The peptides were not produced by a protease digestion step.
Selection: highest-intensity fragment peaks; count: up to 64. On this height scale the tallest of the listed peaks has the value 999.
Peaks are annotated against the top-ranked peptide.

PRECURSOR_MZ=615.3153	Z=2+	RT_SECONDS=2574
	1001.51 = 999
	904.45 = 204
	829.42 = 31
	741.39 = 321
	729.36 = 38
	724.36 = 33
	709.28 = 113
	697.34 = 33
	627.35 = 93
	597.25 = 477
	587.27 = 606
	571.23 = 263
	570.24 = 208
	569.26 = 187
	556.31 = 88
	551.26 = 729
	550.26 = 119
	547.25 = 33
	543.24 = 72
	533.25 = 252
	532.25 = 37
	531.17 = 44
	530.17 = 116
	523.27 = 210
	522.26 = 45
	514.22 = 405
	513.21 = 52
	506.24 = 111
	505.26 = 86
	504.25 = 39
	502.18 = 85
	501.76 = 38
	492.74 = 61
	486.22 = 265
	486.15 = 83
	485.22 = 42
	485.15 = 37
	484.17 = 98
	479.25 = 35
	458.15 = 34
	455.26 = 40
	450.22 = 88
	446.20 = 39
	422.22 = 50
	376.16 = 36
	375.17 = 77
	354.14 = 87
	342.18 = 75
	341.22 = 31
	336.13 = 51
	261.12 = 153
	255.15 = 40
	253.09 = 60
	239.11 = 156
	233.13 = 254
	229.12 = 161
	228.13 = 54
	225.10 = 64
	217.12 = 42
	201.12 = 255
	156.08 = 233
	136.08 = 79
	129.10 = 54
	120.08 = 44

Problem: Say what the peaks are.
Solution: [(136.08, "immonium Y"), (156.08, "y1"), (201.12, "a2"), (229.12, "b2"), (255.15, "y2"), (342.18, "y3"), (375.17, "internal PYN"), (446.20, "internal PYNA"), (455.26, "y4"), (492.74, "y9-NH3++"), (556.31, "y5"), (627.35, "y6"), (724.36, "y7-NH3"), (741.39, "y7"), (904.45, "y8"), (1001.51, "y9")]

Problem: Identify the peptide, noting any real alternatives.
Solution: VEPYNATLSVH, probability 0.99

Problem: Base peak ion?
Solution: m/z 1001.51 is due to y9, that is, the last 9 residues (PYNATLSVH), charge 1+.

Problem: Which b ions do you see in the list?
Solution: b2.

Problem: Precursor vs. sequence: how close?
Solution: m/z calculated: 615.3117. Resulting error: +5.9 ppm.